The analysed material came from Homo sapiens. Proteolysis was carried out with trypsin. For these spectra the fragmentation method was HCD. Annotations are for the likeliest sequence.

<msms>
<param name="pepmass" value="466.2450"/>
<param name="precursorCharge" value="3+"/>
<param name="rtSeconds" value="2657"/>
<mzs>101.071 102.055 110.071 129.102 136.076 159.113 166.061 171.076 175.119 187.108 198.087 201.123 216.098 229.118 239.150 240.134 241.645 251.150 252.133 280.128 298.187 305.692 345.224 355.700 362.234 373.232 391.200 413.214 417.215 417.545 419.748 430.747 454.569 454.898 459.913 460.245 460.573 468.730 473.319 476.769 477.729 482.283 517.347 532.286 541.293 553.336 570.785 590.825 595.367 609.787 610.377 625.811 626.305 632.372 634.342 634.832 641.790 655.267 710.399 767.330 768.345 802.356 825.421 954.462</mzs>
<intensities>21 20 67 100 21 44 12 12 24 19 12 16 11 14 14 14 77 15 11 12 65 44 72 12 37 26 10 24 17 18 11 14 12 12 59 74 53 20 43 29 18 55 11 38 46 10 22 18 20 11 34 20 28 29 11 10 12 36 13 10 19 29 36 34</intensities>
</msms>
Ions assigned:
| m/z | ion |
|---|---|
| 473.319 | y4 |
| 610.377 | y5 +H |
| 305.692 | y5++ |
| 362.234 | y6++ +I |
| 419.748 | y7++ +D |
| 476.769 | y8++ +N |
| 541.293 | y9++ +E |
| 590.825 | y10++ +V |
| 634.342 | y11++ +S |
| 216.098 | b2 +QS |
| 129.102 | y1-H2O |
| 532.286 | y9-H2O++ |
| 198.087 | b2-H2O |
| 655.267 | b6-H2O |
| 768.345 | b7-H2O |
| 101.071 | a1 |
| 459.913 | precursor-H2O+++ |
| 460.245 | precursor-NH3+++ |
| 102.055 | imm. E |
| 110.071 | imm. H |
Peptide: QSVENDIHGLRK via the M+1 peak
ID confidence: 0.80
Other contenders: Q(+0.98)SVENDIHGLRK (prob. 0.05)
Protein's organism: Homo sapiens | Neutral mass: 1395.713 Da (M+1 peak)